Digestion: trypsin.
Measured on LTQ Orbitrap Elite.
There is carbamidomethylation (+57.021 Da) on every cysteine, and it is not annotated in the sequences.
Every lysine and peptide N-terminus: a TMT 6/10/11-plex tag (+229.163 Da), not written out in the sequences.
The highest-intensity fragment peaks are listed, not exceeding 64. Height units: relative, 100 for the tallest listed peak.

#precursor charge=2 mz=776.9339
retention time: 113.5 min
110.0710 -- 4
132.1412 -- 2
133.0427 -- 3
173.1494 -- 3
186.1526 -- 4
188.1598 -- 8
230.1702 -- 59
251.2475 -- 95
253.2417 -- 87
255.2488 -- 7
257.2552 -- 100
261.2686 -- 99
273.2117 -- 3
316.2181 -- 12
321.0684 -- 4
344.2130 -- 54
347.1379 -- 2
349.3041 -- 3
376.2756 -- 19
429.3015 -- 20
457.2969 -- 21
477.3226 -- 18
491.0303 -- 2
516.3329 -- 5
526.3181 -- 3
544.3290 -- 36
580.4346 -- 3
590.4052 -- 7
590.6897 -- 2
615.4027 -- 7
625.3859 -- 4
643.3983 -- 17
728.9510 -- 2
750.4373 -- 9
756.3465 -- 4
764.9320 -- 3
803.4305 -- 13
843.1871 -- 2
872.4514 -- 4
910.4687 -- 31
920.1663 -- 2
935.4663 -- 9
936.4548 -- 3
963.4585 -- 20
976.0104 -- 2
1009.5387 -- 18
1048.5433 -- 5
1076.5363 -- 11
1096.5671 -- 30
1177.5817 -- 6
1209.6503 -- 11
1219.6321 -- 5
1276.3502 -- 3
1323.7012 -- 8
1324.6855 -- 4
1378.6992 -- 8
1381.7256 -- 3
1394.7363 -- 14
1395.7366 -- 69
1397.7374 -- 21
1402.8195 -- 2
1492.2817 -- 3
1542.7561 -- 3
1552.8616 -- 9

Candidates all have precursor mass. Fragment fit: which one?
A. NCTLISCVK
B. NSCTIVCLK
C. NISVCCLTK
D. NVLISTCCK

NISVCCLTK, candidate C.

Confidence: very high
Annotation: imm(C(cam)) (133.0427), intact tag (230.1702), a1 (316.2181), b1 (344.2130), int(SVC) (347.1379), y1 (376.2756), a2 (429.3015), b2 (457.2969), y2 (477.3226), a3 (516.3329), b3-H2O (526.3181), b3 (544.3290), y3 (590.4052), a4 (615.4027), b4-H2O (625.3859), b4 (643.3983), y4 (750.4373), b5 (803.4305), y5 (910.4687), a6 (935.4663), b6 (963.4585), y6 (1009.5387), a7 (1048.5433), b7 (1076.5363), y7 (1096.5671), b8 (1177.5817), y8 (1209.6503), precursor (1552.8616)